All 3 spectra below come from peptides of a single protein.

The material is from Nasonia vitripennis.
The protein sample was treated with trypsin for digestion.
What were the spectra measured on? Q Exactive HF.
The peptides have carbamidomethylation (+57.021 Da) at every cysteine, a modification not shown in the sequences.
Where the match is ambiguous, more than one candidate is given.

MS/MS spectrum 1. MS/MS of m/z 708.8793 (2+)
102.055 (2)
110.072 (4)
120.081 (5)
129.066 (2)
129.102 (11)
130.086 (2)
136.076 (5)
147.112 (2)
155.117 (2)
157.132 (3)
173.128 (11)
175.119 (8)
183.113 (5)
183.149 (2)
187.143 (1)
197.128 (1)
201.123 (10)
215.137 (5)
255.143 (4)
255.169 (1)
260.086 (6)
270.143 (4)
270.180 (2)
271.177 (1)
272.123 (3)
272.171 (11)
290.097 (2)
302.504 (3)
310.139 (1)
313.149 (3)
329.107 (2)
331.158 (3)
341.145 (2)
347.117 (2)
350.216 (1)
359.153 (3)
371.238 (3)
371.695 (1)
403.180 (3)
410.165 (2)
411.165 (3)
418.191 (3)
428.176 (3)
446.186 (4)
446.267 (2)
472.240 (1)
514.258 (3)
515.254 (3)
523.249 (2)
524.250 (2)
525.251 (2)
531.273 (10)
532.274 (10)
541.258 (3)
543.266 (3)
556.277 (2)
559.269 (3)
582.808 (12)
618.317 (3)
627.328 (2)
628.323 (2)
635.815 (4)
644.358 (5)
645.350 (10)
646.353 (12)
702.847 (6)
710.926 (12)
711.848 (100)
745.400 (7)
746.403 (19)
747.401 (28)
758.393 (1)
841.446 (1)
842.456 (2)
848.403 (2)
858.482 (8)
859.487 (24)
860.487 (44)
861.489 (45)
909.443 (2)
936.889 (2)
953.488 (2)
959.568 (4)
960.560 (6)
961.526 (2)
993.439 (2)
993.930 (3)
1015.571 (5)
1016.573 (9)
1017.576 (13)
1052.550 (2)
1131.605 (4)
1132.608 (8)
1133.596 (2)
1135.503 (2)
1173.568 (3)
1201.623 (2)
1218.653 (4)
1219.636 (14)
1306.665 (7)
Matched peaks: 175.119: y1+, 272.171: y2+, 371.238: y3+, 531.273: y4+, 644.358: y5+, 745.400: y6+, 858.482: y7+, 201.123: b2+, 403.180: b4+, 559.269: b6+, 255.143: y2-NH3+, 627.328: y5-NH3+, 841.446: y7-NH3+, 183.113: b2-H2O+, 270.143: b3-H2O+, 541.258: b6-H2O+, 173.128: a2+
Matches:
- LSSDGVLTICVPR | confident

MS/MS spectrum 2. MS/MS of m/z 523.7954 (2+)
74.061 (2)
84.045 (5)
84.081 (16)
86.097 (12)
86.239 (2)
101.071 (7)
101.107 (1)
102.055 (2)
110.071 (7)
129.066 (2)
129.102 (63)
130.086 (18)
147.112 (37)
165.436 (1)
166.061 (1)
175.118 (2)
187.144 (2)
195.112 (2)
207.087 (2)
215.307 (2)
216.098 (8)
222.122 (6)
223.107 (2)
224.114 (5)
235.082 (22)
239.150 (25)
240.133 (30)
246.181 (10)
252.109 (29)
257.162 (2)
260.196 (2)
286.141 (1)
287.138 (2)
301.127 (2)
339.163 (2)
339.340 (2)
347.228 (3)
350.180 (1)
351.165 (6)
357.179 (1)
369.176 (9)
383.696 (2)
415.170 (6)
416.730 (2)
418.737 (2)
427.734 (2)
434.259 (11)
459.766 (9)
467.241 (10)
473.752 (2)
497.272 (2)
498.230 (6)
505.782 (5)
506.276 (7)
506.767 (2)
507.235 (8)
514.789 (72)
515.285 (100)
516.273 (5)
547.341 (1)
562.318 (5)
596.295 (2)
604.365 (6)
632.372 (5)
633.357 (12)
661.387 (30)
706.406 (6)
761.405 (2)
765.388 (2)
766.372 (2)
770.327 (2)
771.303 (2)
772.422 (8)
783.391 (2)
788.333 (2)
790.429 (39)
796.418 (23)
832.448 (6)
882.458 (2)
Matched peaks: 147.112: y1+, 246.181: y2+, 347.228: y3+, 434.259: y4+, 547.341: y5+, 604.365: y6+, 661.387: y7+, 790.429: y8+, 459.766: y9++, 257.162: b2+, 129.102: y1-H2O+, 130.086: y1-NH3+, 772.422: y8-H2O+, 239.150: b2-H2O+, 240.133: b2-NH3+, 369.176: b3-NH3+, 783.391: b8-H2O+, 882.458: b9-H2O+, 101.071: a1+, 514.789: p-H2O++, 515.285: p-NH3++, 357.179: int EGGI, 74.061: immonium T, 84.045: immonium E-H2O, 84.081: immonium K-NH3, 86.097: immonium L/I, 101.107: immonium K, 102.055: immonium E
Matches:
- QKEGGISTVK | confident
Likely co-fragmented peptide: NHYASSQIK [z=2] - 252.109: b2+, 260.196: y2+, 415.170: b3+, 562.318: y5+, 633.357: y6+, 788.333: b7+, 796.418: y7+

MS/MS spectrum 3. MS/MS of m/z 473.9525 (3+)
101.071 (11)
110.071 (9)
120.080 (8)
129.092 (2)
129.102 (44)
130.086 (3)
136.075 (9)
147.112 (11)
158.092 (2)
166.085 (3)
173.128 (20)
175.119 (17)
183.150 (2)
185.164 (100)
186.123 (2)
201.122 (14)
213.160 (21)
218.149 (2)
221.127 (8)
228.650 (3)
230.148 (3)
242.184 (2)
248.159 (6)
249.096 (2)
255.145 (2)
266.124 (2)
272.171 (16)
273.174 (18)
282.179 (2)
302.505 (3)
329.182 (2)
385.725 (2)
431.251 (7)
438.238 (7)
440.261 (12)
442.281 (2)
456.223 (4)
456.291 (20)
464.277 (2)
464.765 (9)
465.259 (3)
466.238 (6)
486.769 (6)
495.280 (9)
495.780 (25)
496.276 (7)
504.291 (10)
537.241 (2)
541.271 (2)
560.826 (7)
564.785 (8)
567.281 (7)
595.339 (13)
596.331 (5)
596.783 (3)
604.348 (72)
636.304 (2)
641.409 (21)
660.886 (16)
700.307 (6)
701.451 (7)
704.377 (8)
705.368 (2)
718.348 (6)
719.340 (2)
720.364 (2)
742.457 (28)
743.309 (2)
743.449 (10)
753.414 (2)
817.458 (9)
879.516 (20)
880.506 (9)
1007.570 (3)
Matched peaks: 175.119: y1+, 456.291: y4+, 228.650: y4++, 641.409: y6+, 742.457: y7+, 879.516: y8+, 440.261: y8++, 1007.570: y9+, 504.291: y9++, 560.826: y10++, 604.348: y11++, 660.886: y12++, 213.160: b2+, 158.092: y1-NH3+, 431.251: y8-H2O++, 495.280: y9-H2O++, 495.780: y9-NH3++, 595.339: y11-H2O++, 282.179: b3-H2O+, 185.164: a2+, 173.128: int IS-CO, 186.123: int GK, 201.122: int IS, 266.124: int QH, 329.182: int SIQ, 466.238: int SIQH, 101.071: immonium Q, 110.071: immonium H
Matches:
- VISIQHTGKPAIR | confident

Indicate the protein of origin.
SHSP domain-containing protein (100118132, A0A7M7G6A0).

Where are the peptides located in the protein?
QKEGGISTVK (81-90), LSSDGVLTICVPR (158-170), VISIQHTGKPAIR (182-194).

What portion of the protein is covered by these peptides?
17% (36 of 208 residues).